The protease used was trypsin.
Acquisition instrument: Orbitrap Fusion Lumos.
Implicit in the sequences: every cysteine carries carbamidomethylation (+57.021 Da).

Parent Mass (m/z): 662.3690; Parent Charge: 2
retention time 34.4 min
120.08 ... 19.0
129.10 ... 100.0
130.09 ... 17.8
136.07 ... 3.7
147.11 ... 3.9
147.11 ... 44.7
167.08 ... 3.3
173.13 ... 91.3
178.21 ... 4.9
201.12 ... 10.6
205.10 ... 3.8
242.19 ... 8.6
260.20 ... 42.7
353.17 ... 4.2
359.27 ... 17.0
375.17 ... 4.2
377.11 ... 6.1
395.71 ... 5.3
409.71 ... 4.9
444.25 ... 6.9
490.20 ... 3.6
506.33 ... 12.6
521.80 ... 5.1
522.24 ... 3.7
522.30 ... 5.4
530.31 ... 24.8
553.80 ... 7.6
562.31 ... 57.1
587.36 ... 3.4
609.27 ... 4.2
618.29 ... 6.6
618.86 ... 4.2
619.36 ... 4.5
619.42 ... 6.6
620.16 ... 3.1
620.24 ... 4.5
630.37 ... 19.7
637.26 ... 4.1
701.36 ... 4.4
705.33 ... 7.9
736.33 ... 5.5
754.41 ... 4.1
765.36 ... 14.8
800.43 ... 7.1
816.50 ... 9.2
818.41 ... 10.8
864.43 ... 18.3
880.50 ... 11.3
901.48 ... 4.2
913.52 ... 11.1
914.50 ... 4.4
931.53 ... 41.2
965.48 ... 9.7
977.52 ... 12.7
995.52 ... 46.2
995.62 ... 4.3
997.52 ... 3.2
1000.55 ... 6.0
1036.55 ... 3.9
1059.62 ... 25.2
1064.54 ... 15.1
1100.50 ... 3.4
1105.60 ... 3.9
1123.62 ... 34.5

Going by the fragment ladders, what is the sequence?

The precursor's neutral mass is 1322.723 Da, given m/z 662.3690 and charge 2+.

y ions read from the C-terminal end; the starting point is water plus a proton (19.018):
y1 147.11: +128.09 = K
y2 260.20: +113.09 = L/I
y3 359.27: +99.07 = V
y4 506.33: +147.06 = F
y5 619.42: +113.09 = L/I
y7 880.50: +261.08 = tentatively C(+57.02) + T, or M(+15.99) + N, order unknown
y8 995.52: +115.02 = D
y9 1123.62: +128.10 = K
Intact peptide (MH+) less the final y ion: 200.11 = tentatively L/I + S, or T + V, order unknown

Starting from a proton (1.007), the b series reads from the N-terminus:
b2 201.12: +200.11 = tentatively L/I + S, or T + V, order unknown
b4 444.25: +243.13 = tentatively D + K, or R + S, order unknown
b6 705.33: +261.08 = tentatively C(+57.02) + T, or M(+15.99) + N, order unknown
b7 818.41: +113.08 = L/I
b8 965.48: +147.07 = F
b9 1064.54: +99.06 = V
From the end of the b ladder to the whole peptide (MH+, less water): 241.18 = tentatively K + L/I, order unknown

Result: [gap 200.11]KD[gap 261.08]LFVLK, incomplete where a mass is shown. L = Leu or Ile.

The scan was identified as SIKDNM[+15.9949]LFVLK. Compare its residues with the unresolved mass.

Gap 200.11 -> SI (200.116)
Gap 261.08 -> NM[+15.9949] (261.078)
The peptide's calculated mass is 1322.727 Da.

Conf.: 99%
Assignments: {"120.08": "F immonium", "129.10": "y1-H2O", "130.09": "y1-NH3", "147.11": "y1", "173.13": "a2", "201.12": "b2", "242.19": "y2-H2O", "260.20": "y2", "353.17": "b6 2+", "359.27": "y3", "375.17": "internal-NM[+15.9949]L", "377.11": "internal-DNM[+15.9949]", "409.71": "b7 2+", "444.25": "b4", "490.20": "internal-DNM[+15.9949]L", "506.33": "y4", "522.24": "internal-NM[+15.9949]LF", "530.31": "y9-CH4SO 2+", "553.80": "y9-NH3 2+", "562.31": "y9 2+", "618.86": "y10 2+", "619.36": "y10 2+ isotope", "619.42": "y5", "630.37": "precursor-CH4SO 2+", "705.33": "b6", "754.41": "b7-CH4SO", "816.50": "y7-CH4SO", "818.41": "b7", "880.50": "y7", "901.48": "b8-CH4SO", "931.53": "y8-CH4SO", "965.48": "b8", "977.52": "y8-H2O", "995.52": "y8", "1000.55": "b9-CH4SO", "1036.55": "a9", "1059.62": "y9-CH4SO", "1064.54": "b9", "1105.60": "y9-H2O", "1123.62": "y9"}